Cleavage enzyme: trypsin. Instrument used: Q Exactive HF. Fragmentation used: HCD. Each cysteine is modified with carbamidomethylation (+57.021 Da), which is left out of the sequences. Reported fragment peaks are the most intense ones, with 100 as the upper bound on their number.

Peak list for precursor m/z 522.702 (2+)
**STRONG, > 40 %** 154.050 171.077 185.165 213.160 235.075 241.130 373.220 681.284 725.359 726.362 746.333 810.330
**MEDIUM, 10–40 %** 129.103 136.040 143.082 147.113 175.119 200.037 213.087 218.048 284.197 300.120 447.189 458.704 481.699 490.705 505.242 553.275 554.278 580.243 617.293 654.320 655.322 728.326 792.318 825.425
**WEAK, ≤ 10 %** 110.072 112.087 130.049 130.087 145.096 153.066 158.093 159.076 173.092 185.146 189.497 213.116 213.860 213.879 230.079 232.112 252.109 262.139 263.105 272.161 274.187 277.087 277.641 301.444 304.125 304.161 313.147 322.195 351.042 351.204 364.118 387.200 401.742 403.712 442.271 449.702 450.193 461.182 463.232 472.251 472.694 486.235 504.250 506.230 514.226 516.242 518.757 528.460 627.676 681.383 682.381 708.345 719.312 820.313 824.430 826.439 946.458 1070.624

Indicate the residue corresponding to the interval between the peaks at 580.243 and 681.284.
Peak-to-peak difference 101.041; matches threonine (T), residue mass 101.048.

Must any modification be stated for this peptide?
Yes, the peptide has oxidation on M2 and oxidation on M6.

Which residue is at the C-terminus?
R = arginine.

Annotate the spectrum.
immonium R-NH3 at 112.087 | y1-NH3 at 158.093 | b2-CH4SO at 171.077 | y1 at 175.119 | b2 at 235.075 | b3-CH4SO at 300.120 | y2 at 304.161 | b3 at 364.118 | y3-CH4SO at 387.200 | precursor-CH4SO++ at 490.705 | y4-CH4SO at 516.242 | y4 at 580.243 | y5-CH4SO at 617.293 | y5 at 681.284 | y6-CH4SO at 746.333 | y6-H2O at 792.318 | y6 at 810.330

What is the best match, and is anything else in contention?
SM[Oxidation]ETEM[Oxidation]ER [very strong]